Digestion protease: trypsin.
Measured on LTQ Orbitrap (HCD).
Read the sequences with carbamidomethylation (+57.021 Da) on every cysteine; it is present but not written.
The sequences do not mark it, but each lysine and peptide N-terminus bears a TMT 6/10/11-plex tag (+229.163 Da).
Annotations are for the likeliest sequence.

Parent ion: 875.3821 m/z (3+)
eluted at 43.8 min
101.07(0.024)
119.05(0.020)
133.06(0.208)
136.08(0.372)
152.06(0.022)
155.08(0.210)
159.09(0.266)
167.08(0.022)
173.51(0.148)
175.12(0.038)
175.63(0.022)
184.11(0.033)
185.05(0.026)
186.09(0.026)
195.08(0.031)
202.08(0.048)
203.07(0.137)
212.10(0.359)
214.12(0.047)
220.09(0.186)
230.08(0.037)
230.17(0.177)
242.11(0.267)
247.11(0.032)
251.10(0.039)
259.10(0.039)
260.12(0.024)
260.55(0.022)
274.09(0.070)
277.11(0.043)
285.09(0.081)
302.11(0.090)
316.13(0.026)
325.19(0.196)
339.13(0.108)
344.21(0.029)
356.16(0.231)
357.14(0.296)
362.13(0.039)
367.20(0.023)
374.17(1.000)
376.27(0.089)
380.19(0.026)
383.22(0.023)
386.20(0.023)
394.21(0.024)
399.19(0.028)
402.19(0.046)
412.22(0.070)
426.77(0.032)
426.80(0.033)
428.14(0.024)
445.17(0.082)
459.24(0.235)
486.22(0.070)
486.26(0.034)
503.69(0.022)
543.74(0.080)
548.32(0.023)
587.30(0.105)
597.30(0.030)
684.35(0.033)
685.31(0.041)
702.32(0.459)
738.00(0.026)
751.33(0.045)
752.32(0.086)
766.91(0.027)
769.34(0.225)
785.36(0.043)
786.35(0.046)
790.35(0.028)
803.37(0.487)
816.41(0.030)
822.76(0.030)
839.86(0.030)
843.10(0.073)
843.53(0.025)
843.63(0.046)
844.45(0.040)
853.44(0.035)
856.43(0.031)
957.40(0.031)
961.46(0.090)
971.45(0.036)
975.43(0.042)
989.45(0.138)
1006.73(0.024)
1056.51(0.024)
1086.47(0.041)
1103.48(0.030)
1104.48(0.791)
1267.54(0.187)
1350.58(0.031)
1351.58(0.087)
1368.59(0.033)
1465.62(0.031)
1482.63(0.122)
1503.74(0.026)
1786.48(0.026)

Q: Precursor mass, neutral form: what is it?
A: Subtract 1.00728 from the m/z and multiply the result by 3: 2623.124 Da.

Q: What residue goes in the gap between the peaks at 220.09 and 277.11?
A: Gap: 57.02 | Match: glycine (G) | Residue mass: 57.02

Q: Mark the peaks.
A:
* 101.07 = Imm-Q
* 133.06 = y1
* 136.08 = Imm-Y
* 155.08 = internal-PG
* 159.09 = Imm-W
* 184.11 = internal-NP-CO
* 186.09 = internal-GQ
* 202.08 = y2-H2O
* 203.07 = y2-NH3
* 212.10 = internal-NP
* 220.09 = y2
* 230.17 = intact tag
* 242.11 = internal-PGS
* 259.10 = y3-H2O
* 277.11 = y3
* 302.11 = internal-WD
* 325.19 = internal-PNL
* 344.21 = b1
* 356.16 = y4-H2O
* 357.14 = y4-NH3
* 374.17 = y4
* 386.20 = internal-LSGQ
* 412.22 = internal-PNLS
* 459.24 = b2
* 587.30 = b3
* 597.30 = internal-PNLSGQ
* 702.32 = b4
* 785.36 = b5-H2O
* 786.35 = b5-NH3
* 803.37 = b5
* 961.46 = a6
* 971.45 = b6-H2O
* 989.45 = b6
* 1086.47 = b7-H2O
* 1104.48 = b7
* 1267.54 = b8
* 1350.58 = b9-H2O
* 1368.59 = b9
* 1482.63 = b10

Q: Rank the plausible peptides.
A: NDQDTWDYTNPNLSGQGDPGSN
Probability: 0.99